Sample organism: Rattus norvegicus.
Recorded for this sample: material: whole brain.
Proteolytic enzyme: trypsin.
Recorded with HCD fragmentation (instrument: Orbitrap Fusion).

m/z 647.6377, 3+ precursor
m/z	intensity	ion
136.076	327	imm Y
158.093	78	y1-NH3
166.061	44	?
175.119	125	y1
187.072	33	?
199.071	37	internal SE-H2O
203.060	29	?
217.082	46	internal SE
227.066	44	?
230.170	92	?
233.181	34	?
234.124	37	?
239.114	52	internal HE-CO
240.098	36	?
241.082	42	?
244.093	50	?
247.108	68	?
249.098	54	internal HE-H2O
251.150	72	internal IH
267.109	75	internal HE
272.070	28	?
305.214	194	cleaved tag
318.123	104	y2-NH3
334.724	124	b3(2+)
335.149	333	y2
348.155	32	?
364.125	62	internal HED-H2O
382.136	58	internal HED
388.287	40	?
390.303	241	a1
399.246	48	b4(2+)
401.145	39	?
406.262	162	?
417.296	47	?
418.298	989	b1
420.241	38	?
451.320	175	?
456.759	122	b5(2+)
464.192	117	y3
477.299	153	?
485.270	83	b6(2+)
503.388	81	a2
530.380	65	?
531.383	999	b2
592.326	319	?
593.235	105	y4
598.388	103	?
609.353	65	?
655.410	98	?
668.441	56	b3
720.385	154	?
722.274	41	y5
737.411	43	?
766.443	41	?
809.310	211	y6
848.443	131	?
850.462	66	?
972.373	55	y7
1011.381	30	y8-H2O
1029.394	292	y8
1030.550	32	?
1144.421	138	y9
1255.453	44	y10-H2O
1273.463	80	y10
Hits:
- (tmtpro)-IIHEDGYSEEEC(cam)R [firm, 99%]
PTMs: a TMTpro tag on the N-terminus and carbamidomethylation on C12; Matched intensity: 70%; Cleavages seen: 12 of 12; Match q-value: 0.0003; Order not shown by the fragments: none